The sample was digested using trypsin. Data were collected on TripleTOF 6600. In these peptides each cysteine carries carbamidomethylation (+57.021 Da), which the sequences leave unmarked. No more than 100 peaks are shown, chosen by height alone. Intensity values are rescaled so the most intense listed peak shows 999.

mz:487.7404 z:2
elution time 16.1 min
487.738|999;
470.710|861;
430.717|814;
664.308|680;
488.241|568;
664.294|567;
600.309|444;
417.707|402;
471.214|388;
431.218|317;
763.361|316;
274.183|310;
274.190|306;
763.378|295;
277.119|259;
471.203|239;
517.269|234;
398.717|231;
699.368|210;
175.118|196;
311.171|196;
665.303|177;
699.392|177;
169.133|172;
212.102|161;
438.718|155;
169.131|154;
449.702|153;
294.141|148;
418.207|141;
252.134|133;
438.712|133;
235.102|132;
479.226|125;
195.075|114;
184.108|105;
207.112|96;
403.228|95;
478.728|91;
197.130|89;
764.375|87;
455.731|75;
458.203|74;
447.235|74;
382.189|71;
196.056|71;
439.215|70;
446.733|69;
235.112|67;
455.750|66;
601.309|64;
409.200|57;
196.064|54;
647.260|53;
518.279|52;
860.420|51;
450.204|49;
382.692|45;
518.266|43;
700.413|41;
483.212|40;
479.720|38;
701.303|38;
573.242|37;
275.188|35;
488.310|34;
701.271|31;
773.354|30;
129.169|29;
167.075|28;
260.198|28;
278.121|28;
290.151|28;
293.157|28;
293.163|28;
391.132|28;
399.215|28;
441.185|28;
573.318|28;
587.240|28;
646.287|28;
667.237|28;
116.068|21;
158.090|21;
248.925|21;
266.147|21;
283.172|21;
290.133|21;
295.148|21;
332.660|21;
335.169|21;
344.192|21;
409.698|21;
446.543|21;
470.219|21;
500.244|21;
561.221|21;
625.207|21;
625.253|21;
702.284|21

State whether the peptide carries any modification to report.
Yes, oxidation on M4.

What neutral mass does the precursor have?
A neutral mass of 973.466 Da follows from (m/z − 1.00728) × 2.

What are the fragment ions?
175.118 [y1 +R], 274.190 [y2 +V], 403.228 [y3 +E], 517.269 [y4 +N], 664.308 [y5 +M[Oxidation]], 332.660 [y5²⁺], 763.378 [y6 +V], 382.189 [y6²⁺], 860.420 [y7 +P], 430.717 [y7²⁺], 212.102 [b2 +NP], 311.171 [b3 +V], 458.203 [b4 +M[Oxidation]], 701.303 [b6 +NE], 158.090 [y1-NH3], 500.244 [y4-NH3], 600.309 [y5-CH4SO], 646.287 [y5-H2O], 699.368 [y6-CH4SO], 398.717 [y7-CH4SO²⁺], 195.075 [b2-NH3], 293.163 [b3-H2O], 294.141 [b3-NH3], 441.185 [b4-NH3], 184.108 [a2], 283.172 [a3], 478.728 [precursor-H2O²⁺], 479.226 [precursor-NH3²⁺], 487.738 [precursor²⁺], 391.132 [internal M[Oxidation]NE], 587.240 [internal PVM[Oxidation]NE], 295.148 [b3-NH3+i], 382.692 [y6²⁺+i], 399.215 [y7-CH4SO²⁺+i], 431.218 [y7²⁺+i], 479.720 [precursor-NH3²⁺+i], 488.241 [precursor²⁺+i], 518.266 [y4+i], 518.279 [y4+i], 601.309 [y5-CH4SO+i], 665.303 [y5+i], 764.375 [y6+i]

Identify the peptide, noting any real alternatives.
NPVM[Oxidation]NEVR, probability 99%

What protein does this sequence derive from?
Dirigent protein (GEK1_1, A0A438JYV0), residues 569 to 576 (not unique: other genes encoding it, 2).